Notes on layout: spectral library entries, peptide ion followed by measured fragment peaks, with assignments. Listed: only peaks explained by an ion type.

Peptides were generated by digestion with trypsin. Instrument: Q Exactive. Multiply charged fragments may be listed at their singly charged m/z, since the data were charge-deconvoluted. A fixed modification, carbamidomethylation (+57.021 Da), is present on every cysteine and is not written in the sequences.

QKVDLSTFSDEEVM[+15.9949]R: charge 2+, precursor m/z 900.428
175.119 | 1836 <y1>
201.123 | 782 <LS internal>
239.150 | 7773 <b2-H2O>
240.134 | 6767 <b2-NH3>
257.158 | 1653 <b2>
338.219 | 806 <b3-H2O>
339.203 | 2683 <b3-NH3>
356.229 | 4904 <b3>
421.223 | 556 <y3>
453.246 | 2331 <b4-H2O>
454.228 | 2790 <b4-NH3>
471.256 | 712 <b4>
550.266 | 585 <y4>
566.330 | 1659 <b5-H2O>
567.315 | 1329 <b5-NH3>
584.341 | 630 <b5>
615.308 | 2003 <y5-CH4SO>
653.362 | 710 <b6-H2O>
671.374 | 527 <b6>
679.308 | 1992 <y5>
730.338 | 890 <y6-CH4SO>
794.334 | 708 <y6>
817.369 | 2829 <y7-CH4SO>
881.369 | 2666 <y7>
964.437 | 2827 <y8-CH4SO>
1028.437 | 2680 <y8>
1065.486 | 3701 <y9-CH4SO>
1103.529 | 560 <b10-H2O>
1129.484 | 3640 <y9>
1152.516 | 9999 <y10-CH4SO>
1216.515 | 8202 <y10>
1265.605 | 3725 <y11-CH4SO>
1329.597 | 3147 <y11>
1380.629 | 6860 <y12-CH4SO>
1444.626 | 4829 <y12>
1479.696 | 7992 <y13-CH4SO>
1543.694 | 4790 <y13>
Confidence: confident

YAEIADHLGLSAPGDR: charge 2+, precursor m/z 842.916
136.076 | 3359 <imm(Y)>
175.119 | 6459 <y1>
235.108 | 2385 <b2>
364.150 | 2749 <b3>
444.220 | 1993 <y4>
602.290 | 2656 <y6>
772.401 | 9999 <y8>
800.355 | 1069 <b7>
885.474 | 3012 <y9>
1022.538 | 2170 <y10>
1137.564 | 1489 <y11>
1208.604 | 1584 <y12>
Confidence: confident